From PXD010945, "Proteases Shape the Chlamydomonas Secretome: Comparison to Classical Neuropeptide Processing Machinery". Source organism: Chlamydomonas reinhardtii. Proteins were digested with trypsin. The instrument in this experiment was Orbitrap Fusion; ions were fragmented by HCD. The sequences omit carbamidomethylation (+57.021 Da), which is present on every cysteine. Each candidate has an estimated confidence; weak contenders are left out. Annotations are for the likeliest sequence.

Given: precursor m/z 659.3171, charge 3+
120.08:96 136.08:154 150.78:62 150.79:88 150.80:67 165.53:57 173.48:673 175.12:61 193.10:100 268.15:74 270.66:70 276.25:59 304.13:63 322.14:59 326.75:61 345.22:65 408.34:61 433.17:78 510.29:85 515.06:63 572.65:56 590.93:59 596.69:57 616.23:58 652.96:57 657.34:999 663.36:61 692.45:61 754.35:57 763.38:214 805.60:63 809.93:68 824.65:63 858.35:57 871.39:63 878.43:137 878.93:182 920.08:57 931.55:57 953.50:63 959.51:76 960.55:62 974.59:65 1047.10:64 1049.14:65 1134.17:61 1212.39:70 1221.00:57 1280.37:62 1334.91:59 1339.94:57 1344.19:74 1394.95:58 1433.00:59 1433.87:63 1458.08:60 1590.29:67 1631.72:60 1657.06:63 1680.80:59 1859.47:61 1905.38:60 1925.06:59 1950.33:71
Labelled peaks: 175.12 [y1 +R], 345.22 [y3 +VA], 657.34 [y12^2], 763.38 [y14^2 +PD], 878.43 [y16^2 +TE], 322.14 [b3 +GYT], 1631.72 [b15], 304.13 [b3-18], 433.17 [b4-18], 193.10 [a2], 136.08 [immonium Y], 878.93 [y16^2 iso1]
Matches: {"GYTEPDPRDDLSGLDVAR": "90%"}
Formula: C83H130N24O32 | Error: +0.6 ppm | Share of listed intensity explained: 36% | Backbone bonds with an ion: 6 of 17 | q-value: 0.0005 | Protein match: Homoserine dehydrogenase (CHLRE_02g109550v5, A0A2K3E2W1) | Residues: 221-238 | Precursor neutral mass: 1974.929 Da | Order taken from the database: G1-Y2, P5-D6, P7-D15, V16-A17